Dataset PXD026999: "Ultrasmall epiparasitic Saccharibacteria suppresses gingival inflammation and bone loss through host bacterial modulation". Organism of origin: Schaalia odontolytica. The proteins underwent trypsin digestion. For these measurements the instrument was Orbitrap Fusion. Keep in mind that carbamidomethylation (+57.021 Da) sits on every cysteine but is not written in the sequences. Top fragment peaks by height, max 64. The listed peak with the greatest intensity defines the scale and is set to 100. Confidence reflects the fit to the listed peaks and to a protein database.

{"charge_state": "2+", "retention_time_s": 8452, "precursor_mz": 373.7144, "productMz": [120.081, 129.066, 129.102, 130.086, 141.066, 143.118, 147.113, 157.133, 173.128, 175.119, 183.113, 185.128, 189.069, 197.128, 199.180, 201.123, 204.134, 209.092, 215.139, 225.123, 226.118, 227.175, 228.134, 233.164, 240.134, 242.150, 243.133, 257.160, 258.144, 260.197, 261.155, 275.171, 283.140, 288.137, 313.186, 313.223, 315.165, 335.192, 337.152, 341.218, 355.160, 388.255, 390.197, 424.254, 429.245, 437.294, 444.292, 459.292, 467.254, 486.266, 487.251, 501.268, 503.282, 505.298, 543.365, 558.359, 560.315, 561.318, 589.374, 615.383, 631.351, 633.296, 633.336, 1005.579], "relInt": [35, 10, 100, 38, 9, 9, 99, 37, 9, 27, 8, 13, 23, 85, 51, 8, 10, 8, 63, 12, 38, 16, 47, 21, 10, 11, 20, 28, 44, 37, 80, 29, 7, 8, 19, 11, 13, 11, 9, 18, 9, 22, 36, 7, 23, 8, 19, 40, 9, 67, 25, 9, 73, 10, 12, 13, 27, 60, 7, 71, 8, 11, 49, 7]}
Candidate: MGVAIQK
Posterior probability: 0.99
Modifications: none
Chemical formula: C32H59N9O9S
Backbone bonds with an ion: 6 of 6
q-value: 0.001
Source protein: Elongation factor G (fusA, A0A6N2SEH4)
Location: 434-440
Organism: Schaalia odontolytica
Neutral mass: 745.414 Da
Assignments: 129.102 -> y1-H2O | 130.086 -> y1-NH3 | 147.113 -> y1 | 189.069 -> b2 | 228.134 -> internal GVA | 257.160 -> y2-H2O | 258.144 -> y2-NH3 | 275.171 -> y2 | 288.137 -> b3 | 313.186 -> internal AIQ | 341.218 -> internal GVAI | 388.255 -> y3 | 459.292 -> y4 | 558.359 -> y5 | 615.383 -> y6